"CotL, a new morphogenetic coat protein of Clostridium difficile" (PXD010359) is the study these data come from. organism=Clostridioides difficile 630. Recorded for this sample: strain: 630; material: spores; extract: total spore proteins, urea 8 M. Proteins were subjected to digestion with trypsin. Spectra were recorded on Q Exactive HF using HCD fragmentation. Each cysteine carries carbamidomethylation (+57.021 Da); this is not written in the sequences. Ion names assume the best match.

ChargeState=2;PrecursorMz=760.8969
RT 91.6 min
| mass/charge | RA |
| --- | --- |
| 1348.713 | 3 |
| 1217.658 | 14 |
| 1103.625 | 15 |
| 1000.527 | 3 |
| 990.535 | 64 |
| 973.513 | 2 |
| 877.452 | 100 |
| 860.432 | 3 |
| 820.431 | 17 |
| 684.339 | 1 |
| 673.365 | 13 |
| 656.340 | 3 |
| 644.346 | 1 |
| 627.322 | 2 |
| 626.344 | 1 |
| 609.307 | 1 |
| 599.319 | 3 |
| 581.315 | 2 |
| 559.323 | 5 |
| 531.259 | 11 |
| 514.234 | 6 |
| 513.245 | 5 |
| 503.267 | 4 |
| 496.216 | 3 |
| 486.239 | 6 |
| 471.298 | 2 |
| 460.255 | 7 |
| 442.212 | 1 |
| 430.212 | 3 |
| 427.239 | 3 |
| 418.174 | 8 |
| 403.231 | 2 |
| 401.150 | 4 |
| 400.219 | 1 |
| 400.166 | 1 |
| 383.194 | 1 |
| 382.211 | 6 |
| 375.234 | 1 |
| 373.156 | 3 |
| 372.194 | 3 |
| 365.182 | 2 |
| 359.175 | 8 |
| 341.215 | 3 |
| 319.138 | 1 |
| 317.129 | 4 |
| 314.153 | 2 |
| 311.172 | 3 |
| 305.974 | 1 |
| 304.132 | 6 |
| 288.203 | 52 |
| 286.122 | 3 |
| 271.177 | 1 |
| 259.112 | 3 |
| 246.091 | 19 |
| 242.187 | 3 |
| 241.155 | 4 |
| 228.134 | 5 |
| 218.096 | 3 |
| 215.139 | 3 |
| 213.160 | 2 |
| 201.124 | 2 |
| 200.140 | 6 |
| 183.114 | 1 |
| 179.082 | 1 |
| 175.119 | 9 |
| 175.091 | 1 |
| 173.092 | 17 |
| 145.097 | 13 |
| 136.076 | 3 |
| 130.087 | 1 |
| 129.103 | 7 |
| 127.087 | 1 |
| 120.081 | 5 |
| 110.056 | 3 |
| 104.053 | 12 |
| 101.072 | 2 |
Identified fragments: 104.053 imm M; 120.081 imm F; 145.097 a2+; 173.092 b2+; 175.119 y1+; 200.140 int(NL-CO); 218.096 int(MN-CO); 228.134 int(NL); 246.091 int(MN); 271.177 y2-NH3+; 286.122 b3-H2O+; 288.203 y2+; 304.132 b3+; 317.129 int(AMN); 319.138 int(GFN); 359.175 int(MNL); 400.166 b4-H2O+; 401.150 b4-NH3+; 403.231 y3+; 418.174 b4+; 430.212 int(AMNL); 460.255 y4+; 503.267 a5+; 513.245 b5-H2O+; 514.234 b5-NH3+; 531.259 b5+; 559.323 y5+; 626.344 b6-H2O+; 627.322 b6-NH3+; 644.346 b6+; 656.340 y6-NH3+; 673.365 y6+; 684.339 b7-NH3+; 820.431 y7+; 860.432 y8-NH3+; 877.452 y8+; 973.513 y9-NH3+; 990.535 y9+; 1103.625 y10+; 1217.658 y11+; 1348.713 y12+
Putative peptide: TAMNLLGFNVGDLR (weak, 50%) / TAMNILGFNVGDLR (weak, 50%)
Measured neutral mass: 1519.779 Da